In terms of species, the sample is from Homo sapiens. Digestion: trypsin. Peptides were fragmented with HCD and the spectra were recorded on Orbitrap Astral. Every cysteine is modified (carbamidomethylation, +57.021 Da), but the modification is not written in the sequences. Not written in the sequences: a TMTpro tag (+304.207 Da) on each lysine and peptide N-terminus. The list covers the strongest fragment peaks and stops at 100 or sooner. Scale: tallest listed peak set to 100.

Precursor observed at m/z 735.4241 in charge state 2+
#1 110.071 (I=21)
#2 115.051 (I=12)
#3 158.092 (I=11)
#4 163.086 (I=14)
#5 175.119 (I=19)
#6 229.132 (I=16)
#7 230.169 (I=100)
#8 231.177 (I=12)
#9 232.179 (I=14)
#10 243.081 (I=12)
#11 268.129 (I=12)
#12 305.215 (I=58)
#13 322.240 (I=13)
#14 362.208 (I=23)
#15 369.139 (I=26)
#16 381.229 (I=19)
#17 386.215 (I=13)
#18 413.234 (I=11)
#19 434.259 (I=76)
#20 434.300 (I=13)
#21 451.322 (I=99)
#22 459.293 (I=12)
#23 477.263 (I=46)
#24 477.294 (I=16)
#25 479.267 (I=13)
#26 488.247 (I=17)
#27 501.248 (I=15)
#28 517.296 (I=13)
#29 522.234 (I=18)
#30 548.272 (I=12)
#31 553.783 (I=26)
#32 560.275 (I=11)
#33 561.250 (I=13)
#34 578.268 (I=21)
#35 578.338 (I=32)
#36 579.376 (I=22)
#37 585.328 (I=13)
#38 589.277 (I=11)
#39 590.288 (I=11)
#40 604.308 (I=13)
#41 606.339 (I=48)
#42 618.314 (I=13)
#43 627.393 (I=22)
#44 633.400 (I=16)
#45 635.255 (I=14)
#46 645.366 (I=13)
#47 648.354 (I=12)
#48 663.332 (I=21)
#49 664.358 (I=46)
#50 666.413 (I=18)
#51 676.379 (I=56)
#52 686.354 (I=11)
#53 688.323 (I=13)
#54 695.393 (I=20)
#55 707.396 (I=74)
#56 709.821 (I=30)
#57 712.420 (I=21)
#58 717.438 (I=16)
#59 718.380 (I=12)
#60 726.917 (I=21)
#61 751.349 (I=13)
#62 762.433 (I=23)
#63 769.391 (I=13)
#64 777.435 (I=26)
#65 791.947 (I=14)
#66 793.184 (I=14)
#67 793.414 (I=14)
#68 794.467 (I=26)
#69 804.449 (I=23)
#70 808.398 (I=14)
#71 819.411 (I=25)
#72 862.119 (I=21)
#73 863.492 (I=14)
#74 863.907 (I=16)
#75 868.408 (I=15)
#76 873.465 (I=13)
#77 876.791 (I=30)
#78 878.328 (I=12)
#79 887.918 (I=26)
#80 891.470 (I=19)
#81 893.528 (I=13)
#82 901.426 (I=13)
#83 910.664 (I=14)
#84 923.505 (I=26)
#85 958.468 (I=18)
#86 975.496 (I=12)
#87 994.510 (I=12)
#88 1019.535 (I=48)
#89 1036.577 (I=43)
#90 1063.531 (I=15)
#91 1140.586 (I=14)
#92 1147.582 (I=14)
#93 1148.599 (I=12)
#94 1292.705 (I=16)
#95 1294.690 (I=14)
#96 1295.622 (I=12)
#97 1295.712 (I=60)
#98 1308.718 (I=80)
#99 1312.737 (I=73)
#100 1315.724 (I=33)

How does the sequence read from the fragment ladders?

Since the precursor at m/z 735.4241 has charge 2+, its neutral mass is 1468.834 Da.

y series read C-terminus first; origin at water plus a proton (19.018):
y1 451.322: +432.304 = K(+304.21)
y2 579.376: +128.054 = Q
y3 666.413: +87.037 = S
y4 794.467: +128.054 = Q
y5 923.505: +129.038 = E
y6 1036.577: +113.072 = L/I
MH+ exceeds the last y ion by 433.26, corresponding to E with the terminal +304.21

Here is the b series, read from the N-terminus and starting from a proton (1.007):
b1 434.259: +433.252 = E with the terminal +304.21
b3 676.379: +242.120 = a gap consistent with E + L/I, or N + Q
b4 804.449: +128.070 = Q
b5 891.470: +87.021 = S
b6 1019.535: +128.065 = Q
Gap between the last b ion and the whole peptide (MH+, less water): 432.30 = K(+304.21)

The spectrum is assigned to ELEQSQK, calculated mass 1468.838 Da. The steps do not tell L from I, so the letters chosen there are not shown by the ladders.

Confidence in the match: 0.99
What each peak is: 451.322 is y1, 579.376 is y2, 666.413 is y3, 794.467 is y4, 923.505 is y5, 1036.577 is y6, 434.259 is b1, 676.379 is b3, 804.449 is b4, 891.470 is b5, 1019.535 is b6, 434.300 is y1-NH3, 777.435 is y4-NH3, 873.465 is b5-H2O, 726.917 is p-NH3 2+, 305.215 is cleaved tag